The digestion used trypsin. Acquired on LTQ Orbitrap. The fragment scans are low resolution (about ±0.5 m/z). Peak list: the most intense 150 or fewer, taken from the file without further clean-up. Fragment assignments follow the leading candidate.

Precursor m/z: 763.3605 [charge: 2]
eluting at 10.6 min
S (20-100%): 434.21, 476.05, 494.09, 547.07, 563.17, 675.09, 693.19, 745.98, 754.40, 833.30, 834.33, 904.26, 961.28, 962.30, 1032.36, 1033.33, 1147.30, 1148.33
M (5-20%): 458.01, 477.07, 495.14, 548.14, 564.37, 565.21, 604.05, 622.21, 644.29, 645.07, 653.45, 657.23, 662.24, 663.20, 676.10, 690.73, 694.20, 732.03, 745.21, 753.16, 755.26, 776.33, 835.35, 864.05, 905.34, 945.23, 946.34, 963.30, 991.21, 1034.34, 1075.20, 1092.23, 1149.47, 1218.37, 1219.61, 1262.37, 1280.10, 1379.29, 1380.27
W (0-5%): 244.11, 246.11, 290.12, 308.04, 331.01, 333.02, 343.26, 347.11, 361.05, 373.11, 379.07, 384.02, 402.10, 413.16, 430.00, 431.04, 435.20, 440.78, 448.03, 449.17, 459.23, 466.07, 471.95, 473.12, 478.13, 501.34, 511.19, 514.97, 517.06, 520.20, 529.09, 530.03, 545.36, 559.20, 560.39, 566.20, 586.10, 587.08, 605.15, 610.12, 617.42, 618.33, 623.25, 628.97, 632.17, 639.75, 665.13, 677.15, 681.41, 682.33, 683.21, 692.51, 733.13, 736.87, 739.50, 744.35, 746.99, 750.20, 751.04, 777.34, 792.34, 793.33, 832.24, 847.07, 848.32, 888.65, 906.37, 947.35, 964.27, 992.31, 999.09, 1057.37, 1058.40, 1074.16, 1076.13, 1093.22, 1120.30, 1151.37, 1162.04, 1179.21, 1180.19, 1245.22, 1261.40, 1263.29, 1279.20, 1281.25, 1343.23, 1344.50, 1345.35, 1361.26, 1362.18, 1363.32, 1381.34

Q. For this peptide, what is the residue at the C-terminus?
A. Lysine, i.e. K.

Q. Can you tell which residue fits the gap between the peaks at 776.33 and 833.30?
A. It works out to 56.97, which fits glycine (G) (residue mass 57.02).

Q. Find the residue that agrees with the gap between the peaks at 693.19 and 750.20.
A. A residue mass of 57.02, that of glycine (G), matches the observed gap of 57.01.

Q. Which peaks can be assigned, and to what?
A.
246.11,y2 +VK
347.11,y3 +T
434.21,y4 +S
563.17,y5 +E
662.24,y6 +V
776.33,y7 +N
833.30,y8 +G
904.26,y9 +A
961.28,y10 +G
1032.36,y11 +A
1147.30,y12 +D
653.45,y14++ +SA
308.04,b3 +YGS
379.07,b4 +A
494.09,b5 +D
565.21,b6 +A
622.21,b7 +G
693.19,b8 +A
750.20,b9 +G
1092.23,b12 +NVE
1379.29,b15 +STV
290.12,b3-H2O
361.05,b4-H2O
476.05,b5-H2O
547.07,b6-H2O
604.05,b7-H2O
675.09,b8-H2O
732.03,b9-H2O
945.23,b11-H2O
1075.20,b12-NH3
1262.37,b14-H2O
466.07,a5
754.40,parent-H2O++
435.20,y4 13C
477.07,b5-H2O 13C
495.14,b5 13C
548.14,b6-H2O 13C
566.20,b6 13C
605.15,b7-H2O 13C
623.25,b7 13C
663.20,y6 13C
676.10,b8-H2O 13C
694.20,b8 13C
733.13,b9-H2O 13C
751.04,b9 13C
777.34,y7 13C
834.33,y8 13C
905.34,y9 13C
962.30,y10 13C
1033.33,y11 13C
1076.13,b12-NH3 13C
1093.22,b12 13C
1148.33,y12 13C
1380.27,b15 13C

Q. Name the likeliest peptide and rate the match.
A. YGSADAGAGNVESTVK (confident, 99%)

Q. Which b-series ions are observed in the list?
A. b3, b4, b5, b6, b7, b8, b9, b12 and b15.

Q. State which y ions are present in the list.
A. y2, y3, y4, y5, y6, y7, y8, y9, y10, y11, y12 and y14.